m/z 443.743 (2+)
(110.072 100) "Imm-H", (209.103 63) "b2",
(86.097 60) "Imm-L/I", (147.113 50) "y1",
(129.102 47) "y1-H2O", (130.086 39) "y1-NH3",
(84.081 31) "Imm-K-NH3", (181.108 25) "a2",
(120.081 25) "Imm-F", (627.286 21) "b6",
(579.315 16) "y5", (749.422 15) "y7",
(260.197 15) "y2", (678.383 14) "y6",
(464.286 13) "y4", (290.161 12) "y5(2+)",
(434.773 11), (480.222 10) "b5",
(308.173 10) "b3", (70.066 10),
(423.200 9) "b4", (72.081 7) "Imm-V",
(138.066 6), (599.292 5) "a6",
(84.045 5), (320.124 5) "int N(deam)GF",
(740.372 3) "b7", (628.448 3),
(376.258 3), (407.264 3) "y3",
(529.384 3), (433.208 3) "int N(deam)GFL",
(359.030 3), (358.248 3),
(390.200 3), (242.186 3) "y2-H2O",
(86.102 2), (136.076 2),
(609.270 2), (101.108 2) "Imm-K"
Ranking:
#1 HAVN(deam)GFLK - 99%
Mods: deamidation on N4
Elemental formula: C41H63N11O11
Bonds covered: 7 of 7
Protein's organism: Homo sapiens
Stretches of unproven order: none

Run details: Sample organism: Homo sapiens. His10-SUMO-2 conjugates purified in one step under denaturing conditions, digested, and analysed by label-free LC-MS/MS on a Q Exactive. Sample details: strain: U2OS; extract: His10-SUMO-2 conjugate purification (denaturing). Protein digestion was performed with trypsin. The fragmentation method was HCD.